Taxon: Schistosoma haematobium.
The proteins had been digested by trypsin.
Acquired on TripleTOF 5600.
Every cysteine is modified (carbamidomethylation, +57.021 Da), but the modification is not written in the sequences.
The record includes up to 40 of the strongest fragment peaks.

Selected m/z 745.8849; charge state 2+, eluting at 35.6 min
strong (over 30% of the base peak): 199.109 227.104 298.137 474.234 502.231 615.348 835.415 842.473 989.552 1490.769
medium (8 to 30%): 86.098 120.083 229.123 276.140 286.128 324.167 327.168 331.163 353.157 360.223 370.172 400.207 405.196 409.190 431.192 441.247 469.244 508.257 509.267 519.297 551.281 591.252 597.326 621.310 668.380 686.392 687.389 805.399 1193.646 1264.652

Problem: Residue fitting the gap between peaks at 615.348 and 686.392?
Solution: Here the gap is 71.044, a match for alanine (A) with its residue mass of 71.037.

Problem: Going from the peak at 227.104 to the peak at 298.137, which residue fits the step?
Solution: The separation is 71.033, consistent with alanine (A) at residue mass 71.037.

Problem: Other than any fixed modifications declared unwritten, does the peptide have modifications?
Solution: No, none.

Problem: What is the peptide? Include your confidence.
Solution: PEAGFFGVAPGTNVK
Match confidence: 0.99

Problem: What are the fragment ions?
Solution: y_3 (360.223) | y_6 (615.348) | y_7 (686.392) | y_9 (842.473) | y_10 (989.552) | y_12 (1193.646) | y_12^2 (597.326) | y_13 (1264.652) | b_2 (227.104) | b_3 (298.137) | b_5 (502.231) | b_8 (805.399) | y_7-H2O (668.380) | a_2 (199.109) | a_5 (474.234) | p (1490.769) | int. AGF (276.140) | int. APGT (327.168) | int. PGTN (370.172) | int. GFFG (409.190) | int. PGTNV (469.244) | immonium F (120.083)